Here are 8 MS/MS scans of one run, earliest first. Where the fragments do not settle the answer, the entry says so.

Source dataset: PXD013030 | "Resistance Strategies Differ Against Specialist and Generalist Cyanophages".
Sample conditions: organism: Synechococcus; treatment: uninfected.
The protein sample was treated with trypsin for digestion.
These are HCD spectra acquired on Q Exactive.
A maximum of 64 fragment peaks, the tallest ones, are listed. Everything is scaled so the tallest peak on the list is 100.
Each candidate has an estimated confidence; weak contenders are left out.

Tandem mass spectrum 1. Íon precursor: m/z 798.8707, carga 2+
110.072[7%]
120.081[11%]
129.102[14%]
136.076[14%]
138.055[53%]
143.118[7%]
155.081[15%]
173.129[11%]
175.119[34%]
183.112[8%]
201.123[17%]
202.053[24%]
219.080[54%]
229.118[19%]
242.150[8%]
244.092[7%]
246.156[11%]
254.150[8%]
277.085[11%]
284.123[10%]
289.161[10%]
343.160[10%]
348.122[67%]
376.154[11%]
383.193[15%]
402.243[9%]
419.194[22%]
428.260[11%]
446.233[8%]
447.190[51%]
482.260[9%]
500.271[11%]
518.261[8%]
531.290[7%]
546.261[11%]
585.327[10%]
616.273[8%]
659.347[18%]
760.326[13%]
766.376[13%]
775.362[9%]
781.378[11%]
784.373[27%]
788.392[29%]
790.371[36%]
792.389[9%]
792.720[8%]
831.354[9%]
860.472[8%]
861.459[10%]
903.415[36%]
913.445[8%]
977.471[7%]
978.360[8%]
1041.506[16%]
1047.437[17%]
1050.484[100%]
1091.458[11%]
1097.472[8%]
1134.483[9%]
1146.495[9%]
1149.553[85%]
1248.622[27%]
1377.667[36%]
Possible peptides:
1. AM(ox)EVVFDEQELNR isolated at M+1, probability 0.99
Calculated monoisotopic mass: 1594.7297 Da
Cleavages seen: 11 of 12
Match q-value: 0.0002
Order taken from the database: A1-M2
Ion assignments:
* 1050.484 = y_8
* 1149.553 = y_9
* 348.122 = b_3
* 219.080 = b_2
* 447.190 = b_4
* 903.415 = y_7
* 1377.667 = y_11
* 175.119 = y_1
* 788.392 = y_6
* 1248.622 = y_10
* 419.194 = a_4
* 229.118 = internal EV
* 659.347 = y_5
* 201.123 = internal EV-CO
* 1047.437 = b_9-H2O
* 155.081 = b_2-CH4SO
* 383.193 = b_4-CH4SO
* 766.376 = prec-CH4SO++
* 376.154 = internal M(ox)EV
* 120.081 = Imm-F
* 546.261 = b_5
* 277.085 = internal M(ox)E
* 289.161 = y_2
* 284.123 = b_3-CH4SO
* 482.260 = b_5-CH4SO
* 402.243 = y_3
* 518.261 = a_5
* 531.290 = y_4

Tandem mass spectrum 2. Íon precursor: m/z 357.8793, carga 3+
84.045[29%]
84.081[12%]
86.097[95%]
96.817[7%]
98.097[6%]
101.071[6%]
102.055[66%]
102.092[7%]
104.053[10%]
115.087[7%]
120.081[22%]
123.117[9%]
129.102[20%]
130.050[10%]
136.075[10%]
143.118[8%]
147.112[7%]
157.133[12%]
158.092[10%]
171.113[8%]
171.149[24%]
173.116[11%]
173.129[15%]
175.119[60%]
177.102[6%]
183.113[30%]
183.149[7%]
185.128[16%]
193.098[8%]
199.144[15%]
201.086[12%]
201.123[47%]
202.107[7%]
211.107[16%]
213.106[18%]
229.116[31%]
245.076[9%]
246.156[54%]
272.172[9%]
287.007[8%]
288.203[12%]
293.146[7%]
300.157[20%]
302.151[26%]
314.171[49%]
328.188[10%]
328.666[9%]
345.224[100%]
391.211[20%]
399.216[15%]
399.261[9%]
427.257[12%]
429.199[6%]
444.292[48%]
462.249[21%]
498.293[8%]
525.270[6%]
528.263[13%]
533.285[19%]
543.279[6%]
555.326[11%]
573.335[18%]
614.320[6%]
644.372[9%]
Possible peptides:
1. VVDLAEVVAR isolated at M+1, probability 0.99
Calculated monoisotopic mass: 1069.6132 Da
Cleavages seen: 8 of 9
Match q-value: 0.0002
Order taken from the database: none
Ion assignments:
* 345.224 = y_3
* 86.097 = Imm-L/I
* 102.055 = Imm-E
* 175.119 = y_1
* 246.156 = y_2
* 314.171 = b_3
* 444.292 = y_4
* 84.045 = Imm-E-H2O
* 171.149 = a_2
* 300.157 = internal DLA
* 573.335 = y_5
* 185.128 = internal LA
* 199.144 = b_2
* 427.257 = b_4
* 157.133 = internal LA-CO
* 201.086 = internal AE
* 173.116 = y_3++
* 555.326 = y_5-H2O
* 158.092 = y_1-NH3
* 328.188 = internal VDL
* 644.372 = y_6
* 399.261 = a_4
* 143.118 = internal VA-CO
* 171.113 = internal VA
* 498.293 = b_5
* 429.199 = internal DLAE

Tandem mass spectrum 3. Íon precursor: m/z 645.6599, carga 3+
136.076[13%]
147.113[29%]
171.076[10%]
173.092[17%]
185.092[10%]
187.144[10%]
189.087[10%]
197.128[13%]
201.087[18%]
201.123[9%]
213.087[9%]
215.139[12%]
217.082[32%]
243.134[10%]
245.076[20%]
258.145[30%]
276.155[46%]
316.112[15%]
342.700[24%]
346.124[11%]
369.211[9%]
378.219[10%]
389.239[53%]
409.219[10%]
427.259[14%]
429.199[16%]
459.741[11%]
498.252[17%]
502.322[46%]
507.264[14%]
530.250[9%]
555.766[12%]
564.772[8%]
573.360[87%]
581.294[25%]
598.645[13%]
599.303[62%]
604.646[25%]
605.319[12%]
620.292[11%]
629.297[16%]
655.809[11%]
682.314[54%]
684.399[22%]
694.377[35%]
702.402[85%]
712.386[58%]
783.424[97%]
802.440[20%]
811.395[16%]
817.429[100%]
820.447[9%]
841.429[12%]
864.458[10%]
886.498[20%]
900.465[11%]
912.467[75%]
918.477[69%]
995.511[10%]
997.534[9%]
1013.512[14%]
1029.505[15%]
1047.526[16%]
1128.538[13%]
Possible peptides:
1. ATLM(cam)ETIAETDEALIEK, probability 0.35
2. ATLME(cam)TIAETDEALIEK, probability 0.20
3. (cam)-ATLMETIAETDEALIEK, probability 0.10
4. something else, probability 0.35
Ion assignments for the first candidate:
* 573.360 = y_5
* 702.402 = y_6
* 918.477 = y_8
* 389.239 = y_3
* 276.155 = y_2
* 502.322 = y_4
* 217.082 = internal TD
* 258.145 = y_2-H2O
* 147.113 = y_1
* 342.700 = y_6-H2O++
* 684.399 = y_6-H2O
* 245.076 = internal DE
* 201.087 = internal AE
* 173.092 = b_2
* 1047.526 = y_9
* 429.199 = internal DEAL
* 316.112 = internal DEA
* 1029.505 = y_9-H2O
* 197.128 = internal TL-H2O
* 215.139 = internal TL
* 346.124 = internal ETD
* 900.465 = y_8-H2O
* 459.741 = y_8++
* 189.087 = internal TD-CO
* 243.134 = internal IE
* 187.144 = internal TL-CO
* 409.219 = y_7++

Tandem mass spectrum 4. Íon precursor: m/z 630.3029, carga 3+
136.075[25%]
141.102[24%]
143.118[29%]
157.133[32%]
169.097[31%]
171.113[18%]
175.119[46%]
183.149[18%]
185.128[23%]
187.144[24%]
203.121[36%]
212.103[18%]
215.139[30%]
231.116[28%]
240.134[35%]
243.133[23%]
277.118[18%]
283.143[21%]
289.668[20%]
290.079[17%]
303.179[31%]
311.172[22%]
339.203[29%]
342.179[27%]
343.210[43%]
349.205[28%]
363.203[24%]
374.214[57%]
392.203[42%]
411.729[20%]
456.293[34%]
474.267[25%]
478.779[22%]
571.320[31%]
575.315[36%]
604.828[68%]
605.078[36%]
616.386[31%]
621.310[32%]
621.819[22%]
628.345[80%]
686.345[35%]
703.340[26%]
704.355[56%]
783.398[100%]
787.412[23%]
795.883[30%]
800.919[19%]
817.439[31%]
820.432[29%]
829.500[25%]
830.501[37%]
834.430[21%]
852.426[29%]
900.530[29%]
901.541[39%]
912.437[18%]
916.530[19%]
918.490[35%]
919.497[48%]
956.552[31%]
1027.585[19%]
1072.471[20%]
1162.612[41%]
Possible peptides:
1. FELGQQLC(cam)EPDDIPAR isolated at M+1, probability 0.99
Calculated monoisotopic mass: 1886.8833 Da
Cleavages seen: 10 of 15
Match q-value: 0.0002
Order taken from the database: F1-E2, L3-Q6, P14-A15
Ion assignments:
* 783.398 = y_7
* 175.119 = y_1
* 343.210 = y_3
* 392.203 = y_7++
* 686.345 = y_6
* 456.293 = y_4
* 571.320 = y_5
* 703.340 = b_6
* 1072.471 = y_9
* 277.118 = b_2
* 912.437 = y_8

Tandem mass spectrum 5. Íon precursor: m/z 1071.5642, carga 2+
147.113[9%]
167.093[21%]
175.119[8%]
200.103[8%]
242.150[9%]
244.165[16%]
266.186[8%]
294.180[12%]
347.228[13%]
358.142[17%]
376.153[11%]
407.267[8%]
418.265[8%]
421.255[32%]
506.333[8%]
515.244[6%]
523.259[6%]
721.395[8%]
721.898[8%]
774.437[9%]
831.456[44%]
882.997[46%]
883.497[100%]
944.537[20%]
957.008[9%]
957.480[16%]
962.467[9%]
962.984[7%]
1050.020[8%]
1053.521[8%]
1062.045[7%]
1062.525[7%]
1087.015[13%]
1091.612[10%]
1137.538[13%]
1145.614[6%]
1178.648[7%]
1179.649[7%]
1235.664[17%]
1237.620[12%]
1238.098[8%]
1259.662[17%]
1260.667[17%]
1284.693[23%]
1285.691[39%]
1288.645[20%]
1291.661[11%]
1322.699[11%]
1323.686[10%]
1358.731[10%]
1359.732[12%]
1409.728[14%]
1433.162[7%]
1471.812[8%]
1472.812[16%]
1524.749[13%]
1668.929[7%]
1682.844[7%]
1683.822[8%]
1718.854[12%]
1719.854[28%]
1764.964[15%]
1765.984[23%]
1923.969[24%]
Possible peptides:
1. EVM(ox)PPVLVNSASLTGSGQLPK isolated at M+2, probability 0.40
2. EVM(ox)PPVLVN(deam)SASLTGSGQLPK isolated at M+1, probability 0.30
3. something else, probability 0.30
Ion assignments for the first candidate:
* 883.497 = y_9-NH3
* 882.997 = y_18++
* 1260.667 = y_13 13C
* 358.142 = b_3-H2O
* 1259.662 = y_13
* 244.165 = y_2
* 1472.812 = y_15 13C
* 1764.964 = y_18
* 294.180 = internal PPV
* 1359.732 = y_14 13C
* 376.153 = b_3
* 1358.731 = y_14
* 147.113 = y_1
* 1471.812 = y_15
* 407.267 = internal PPVL
* 506.333 = internal PPVLV
* 1062.045 = prec-NH3++
* 1145.614 = y_12

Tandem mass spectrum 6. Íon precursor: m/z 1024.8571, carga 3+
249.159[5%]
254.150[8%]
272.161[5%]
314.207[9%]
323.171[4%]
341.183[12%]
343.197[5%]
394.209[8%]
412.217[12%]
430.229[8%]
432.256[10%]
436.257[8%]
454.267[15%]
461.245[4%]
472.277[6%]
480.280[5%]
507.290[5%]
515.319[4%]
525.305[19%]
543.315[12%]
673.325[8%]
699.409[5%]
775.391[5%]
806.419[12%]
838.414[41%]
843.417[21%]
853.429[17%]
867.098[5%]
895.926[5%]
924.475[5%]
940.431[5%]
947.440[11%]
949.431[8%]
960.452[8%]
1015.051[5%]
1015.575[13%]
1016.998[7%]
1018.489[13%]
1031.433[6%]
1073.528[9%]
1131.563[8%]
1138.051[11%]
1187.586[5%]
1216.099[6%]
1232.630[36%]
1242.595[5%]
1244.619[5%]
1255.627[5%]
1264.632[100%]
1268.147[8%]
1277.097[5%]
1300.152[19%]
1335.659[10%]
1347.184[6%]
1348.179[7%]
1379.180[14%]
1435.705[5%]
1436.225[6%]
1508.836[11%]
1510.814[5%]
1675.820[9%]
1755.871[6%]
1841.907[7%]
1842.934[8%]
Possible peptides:
1. SLLSAAPGVELIEDPATNRFPM(ox)PTDVTGR isolated at M+2, probability 0.95
Calculated monoisotopic mass: 3069.5441 Da
Cleavages seen: 14 of 28
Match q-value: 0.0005
Order taken from the database: S1-L2, P15-D25, V26-R29
Ion assignments:
* 1264.632 = y_23++
* 838.414 = y_15++
* 1232.630 = y_23-CH4SO++
* 1300.152 = y_24++
* 525.305 = b_6-H2O
* 454.267 = b_5-H2O
* 1379.180 = y_26++
* 543.315 = b_6
* 806.419 = y_15-CH4SO++
* 1138.051 = y_20++
* 432.256 = y_4
* 1335.659 = y_25++
* 314.207 = b_3
* 1675.820 = y_15
* 1073.528 = y_19++
* 254.150 = internal PGV
* 1268.147 = y_24-CH4SO++
* 960.452 = y_17++
* 1016.998 = y_18++
* 472.277 = b_5
* 1347.184 = y_26-CH4SO++
* 1216.099 = y_22++
* 1187.586 = y_21++
* 343.197 = internal LSAA
* 1255.627 = y_23-H2O++
* 895.926 = y_16++
* 1435.705 = y_27++
* 272.161 = internal LSA
* 515.319 = a_6

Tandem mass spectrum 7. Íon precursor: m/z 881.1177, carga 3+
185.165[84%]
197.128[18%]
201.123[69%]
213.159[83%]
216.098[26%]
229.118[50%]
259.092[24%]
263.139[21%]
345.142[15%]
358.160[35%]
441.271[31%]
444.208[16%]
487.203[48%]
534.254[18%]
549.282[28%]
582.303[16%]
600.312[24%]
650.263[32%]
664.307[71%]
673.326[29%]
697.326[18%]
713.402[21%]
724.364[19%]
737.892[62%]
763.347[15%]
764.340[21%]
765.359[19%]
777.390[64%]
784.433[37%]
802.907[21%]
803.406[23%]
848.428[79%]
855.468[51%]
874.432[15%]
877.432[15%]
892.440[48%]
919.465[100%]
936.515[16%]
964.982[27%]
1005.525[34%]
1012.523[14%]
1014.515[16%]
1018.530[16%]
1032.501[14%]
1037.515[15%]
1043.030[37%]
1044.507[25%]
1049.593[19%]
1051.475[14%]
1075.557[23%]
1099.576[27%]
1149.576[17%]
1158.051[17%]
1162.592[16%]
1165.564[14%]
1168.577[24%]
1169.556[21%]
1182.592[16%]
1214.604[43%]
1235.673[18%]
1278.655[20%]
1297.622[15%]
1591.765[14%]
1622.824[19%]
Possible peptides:
1. IVIDLSSAHIWDQSGVAALDQVM(ox)R isolated at M+1, probability 0.99
Calculated monoisotopic mass: 2639.3377 Da
Cleavages seen: 14 of 23
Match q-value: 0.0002
Order taken from the database: I1-V2, L5-H9, D12-Q13, Q21-R24
Ion assignments:
* 919.465 = y_8
* 185.165 = a_2
* 213.159 = b_2
* 848.428 = y_7
* 664.307 = y_5
* 201.123 = internal LS
* 777.390 = y_6
* 855.468 = y_8-CH4SO
* 229.118 = internal ID
* 1214.604 = y_22++
* 784.433 = y_7-CH4SO
* 441.271 = b_4
* 549.282 = y_4
* 216.098 = internal QS
* 600.312 = y_5-CH4SO
* 803.406 = b_15-NH3++
* 1075.557 = y_10
* 802.907 = b_15-H2O++
* 1622.824 = b_15
* 1049.593 = b_10
* 1235.673 = b_11
* 1158.051 = y_21++
* 936.515 = b_9
* 1182.592 = y_22-CH4SO++
* 1162.592 = y_11
* 1018.530 = y_9
* 1591.765 = y_14

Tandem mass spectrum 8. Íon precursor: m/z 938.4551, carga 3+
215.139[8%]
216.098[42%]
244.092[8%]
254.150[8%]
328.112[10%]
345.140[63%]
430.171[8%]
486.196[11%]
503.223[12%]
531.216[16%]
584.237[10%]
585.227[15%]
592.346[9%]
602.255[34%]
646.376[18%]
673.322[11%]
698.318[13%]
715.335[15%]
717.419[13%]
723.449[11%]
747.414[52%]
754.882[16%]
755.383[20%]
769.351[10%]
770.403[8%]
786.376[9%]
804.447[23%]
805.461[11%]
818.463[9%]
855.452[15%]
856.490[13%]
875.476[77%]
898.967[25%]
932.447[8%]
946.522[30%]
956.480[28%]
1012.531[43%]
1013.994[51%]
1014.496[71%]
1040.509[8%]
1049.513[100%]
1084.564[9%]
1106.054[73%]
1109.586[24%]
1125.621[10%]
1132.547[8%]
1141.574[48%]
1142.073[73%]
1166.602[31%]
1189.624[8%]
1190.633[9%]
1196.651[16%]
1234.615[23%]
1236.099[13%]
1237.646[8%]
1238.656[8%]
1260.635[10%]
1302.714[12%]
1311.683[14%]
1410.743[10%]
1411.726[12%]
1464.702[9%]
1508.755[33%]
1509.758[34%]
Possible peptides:
1. TNEWALADDSGLEVDALHGAPGLFSAR isolated at M+1, probability 0.99
Calculated monoisotopic mass: 2811.3464 Da
Cleavages seen: 17 of 26
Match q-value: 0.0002
Order taken from the database: T1-N2, G11-L12, G19-A20, P21-R27
Ion assignments:
* 1049.513 = y_21++
* 875.476 = y_9
* 1106.054 = y_22++
* 1142.073 = y_23++ 13C
* 1014.496 = y_20++ 13C
* 345.140 = b_3
* 747.414 = y_7
* 1013.994 = y_20++
* 1141.574 = y_23++
* 1012.531 = y_10
* 216.098 = b_2
* 602.255 = b_5
* 956.480 = y_19++
* 898.967 = y_18++
* 1234.615 = y_24++
* 1196.651 = y_12
* 531.216 = b_4
* 855.452 = y_17++
* 585.227 = b_5-NH3
* 715.335 = b_6
* 1311.683 = y_13
* 698.318 = b_6-NH3
* 503.223 = a_4
* 1410.743 = y_14
* 328.112 = b_3-NH3
* 769.351 = b_7-NH3
* 1125.621 = y_11
* 786.376 = b_7
* 932.447 = prec-NH3+++
* 430.171 = internal NEW
* 244.092 = internal NE
* 1040.509 = y_21-H2O++
* 770.403 = y_15++